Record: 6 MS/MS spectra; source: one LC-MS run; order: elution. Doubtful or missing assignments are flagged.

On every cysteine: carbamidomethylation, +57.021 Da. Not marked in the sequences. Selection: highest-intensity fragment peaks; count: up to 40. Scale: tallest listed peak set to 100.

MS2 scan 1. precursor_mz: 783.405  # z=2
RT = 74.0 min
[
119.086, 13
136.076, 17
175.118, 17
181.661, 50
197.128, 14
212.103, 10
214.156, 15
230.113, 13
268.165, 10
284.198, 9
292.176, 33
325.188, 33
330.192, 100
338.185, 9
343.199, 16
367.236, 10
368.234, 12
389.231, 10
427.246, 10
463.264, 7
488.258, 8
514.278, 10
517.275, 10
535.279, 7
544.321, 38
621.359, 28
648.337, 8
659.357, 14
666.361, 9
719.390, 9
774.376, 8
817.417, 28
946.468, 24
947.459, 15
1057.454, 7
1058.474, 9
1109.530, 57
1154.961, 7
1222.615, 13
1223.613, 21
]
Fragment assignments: none
Best match: no confident match

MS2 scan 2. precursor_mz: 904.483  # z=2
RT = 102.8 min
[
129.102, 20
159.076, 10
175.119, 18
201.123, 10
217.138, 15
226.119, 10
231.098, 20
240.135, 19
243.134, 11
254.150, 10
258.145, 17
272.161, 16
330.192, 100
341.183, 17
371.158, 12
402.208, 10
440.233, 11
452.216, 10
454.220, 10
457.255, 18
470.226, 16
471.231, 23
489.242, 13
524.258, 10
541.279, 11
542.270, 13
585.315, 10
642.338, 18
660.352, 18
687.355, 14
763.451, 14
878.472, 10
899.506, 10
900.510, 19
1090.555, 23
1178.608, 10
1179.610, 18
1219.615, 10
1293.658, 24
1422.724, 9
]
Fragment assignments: 175.119: y1, 440.233: y4, 541.279: y5, 1179.610: y11, 1293.658: y13, 1422.724: y14, 159.076: b2, 272.161: b3, 524.258: y5-NH3, 1219.615: y12-NH3, 254.150: b3-H2O
Best match: TGIIEGGPNTNVLTHAGR isolated at M+1, high, 90%
Formula: C76H127N25O26
Bond coverage: 8 of 17
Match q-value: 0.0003

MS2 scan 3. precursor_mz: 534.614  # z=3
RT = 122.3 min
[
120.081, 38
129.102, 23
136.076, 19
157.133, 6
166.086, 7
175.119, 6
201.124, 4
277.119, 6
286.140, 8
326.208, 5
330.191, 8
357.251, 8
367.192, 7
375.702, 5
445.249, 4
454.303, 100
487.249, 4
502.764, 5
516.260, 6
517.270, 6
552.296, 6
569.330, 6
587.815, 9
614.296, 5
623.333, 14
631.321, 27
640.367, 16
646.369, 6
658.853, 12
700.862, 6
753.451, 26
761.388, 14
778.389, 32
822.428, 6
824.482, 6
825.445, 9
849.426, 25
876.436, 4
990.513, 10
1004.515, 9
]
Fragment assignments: 175.119: y1, 646.369: y6, 761.388: y7, 445.249: y8^2, 1004.515: y9, 502.764: y9^2, 552.296: y10^2, 587.815: y11^2, 623.333: y12^2, 658.853: y13^2, 286.140: b3, 120.081: F immonium
Best match: GDLAAAVDKDGT[-18.0106]AFLR, moderate, 80%; else GDLAAAVDKD[-18.0106]GTAFLR, very low, 5%
Too few site-determining ions to place the modification firmly.

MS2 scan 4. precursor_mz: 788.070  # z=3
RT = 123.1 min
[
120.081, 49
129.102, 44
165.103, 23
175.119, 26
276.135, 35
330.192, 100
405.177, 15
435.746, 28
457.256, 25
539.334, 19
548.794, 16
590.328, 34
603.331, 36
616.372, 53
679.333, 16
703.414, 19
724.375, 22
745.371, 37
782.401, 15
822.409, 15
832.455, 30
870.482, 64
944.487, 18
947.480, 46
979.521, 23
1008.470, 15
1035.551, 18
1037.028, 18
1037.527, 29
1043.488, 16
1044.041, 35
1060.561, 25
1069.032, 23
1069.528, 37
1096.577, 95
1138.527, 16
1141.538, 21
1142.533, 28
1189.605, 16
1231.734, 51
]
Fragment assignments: 175.119: y1, 590.328: y5, 703.414: y6, 832.455: y7, 947.480: y8, 1060.561: y9, 1189.605: y10, 979.521: y17^2, 1044.041: y18^2, 276.135: b2, 405.177: b3, 782.401: prec-NH3^3, 120.081: F immonium
Best match: FQEAANKQKQELDEISTNIR, high, 90%
Formula: C100H164N30O36
Bond coverage: 9 of 19

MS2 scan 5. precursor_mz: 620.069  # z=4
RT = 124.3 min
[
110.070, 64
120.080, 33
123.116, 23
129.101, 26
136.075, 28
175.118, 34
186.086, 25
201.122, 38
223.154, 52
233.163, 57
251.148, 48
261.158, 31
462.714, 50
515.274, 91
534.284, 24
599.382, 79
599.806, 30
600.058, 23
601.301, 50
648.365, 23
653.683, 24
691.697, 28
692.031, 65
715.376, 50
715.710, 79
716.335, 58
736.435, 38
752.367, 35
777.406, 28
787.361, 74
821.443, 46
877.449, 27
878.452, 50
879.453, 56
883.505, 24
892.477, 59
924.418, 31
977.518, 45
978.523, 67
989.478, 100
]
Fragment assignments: 175.118: y1, 601.301: y7, 787.361: y9, 924.418: y10, 462.714: y10^2, 653.683: y20^3, 691.697: y21^3, 715.376: y22^3, 186.086: b2, 879.453: y18-NH3^2, 110.070: H immonium, 692.031: y21^3 isotope, 715.710: y22^3 isotope
Best match: ANM[+15.9949]ANALRPNAIVSLHADGGPASGR isolated at M+1, high, 90%
Formula: C102H170N36O34S
Bond coverage: 8 of 24
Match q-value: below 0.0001

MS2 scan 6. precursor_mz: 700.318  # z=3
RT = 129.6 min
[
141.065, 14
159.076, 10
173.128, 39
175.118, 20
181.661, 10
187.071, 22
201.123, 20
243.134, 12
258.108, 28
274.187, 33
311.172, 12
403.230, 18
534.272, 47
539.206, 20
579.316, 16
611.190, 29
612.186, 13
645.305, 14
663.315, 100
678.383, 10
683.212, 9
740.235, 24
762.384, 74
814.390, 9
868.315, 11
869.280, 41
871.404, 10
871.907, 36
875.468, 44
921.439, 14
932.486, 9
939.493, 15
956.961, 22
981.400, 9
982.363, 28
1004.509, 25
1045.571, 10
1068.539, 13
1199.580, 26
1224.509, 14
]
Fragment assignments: 175.118: y1, 274.187: y2, 403.230: y3, 534.272: y4, 663.315: y5, 762.384: y6, 875.468: y7, 1004.509: y8, 814.390: y13^2, 871.907: y14^2, 921.439: y15^2, 956.961: y16^2, 187.071: b2, 258.108: b3, 740.235: b7, 869.280: b8, 982.363: b9, 1224.509: b11, 645.305: y5-H2O, 159.076: a2, 243.134: internal-EL
Best match: ADAVDDEELLELVEMEVR with an aluminium ion in place of three protons (+23.958 Da) (unlocalised), high, 90%

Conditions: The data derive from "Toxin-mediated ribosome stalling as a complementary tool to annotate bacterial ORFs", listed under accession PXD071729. The sample was prepared from Mycobacterium tuberculosis H37Rv. The protease used was trypsin. The peptides were measured on Orbitrap Eclipse.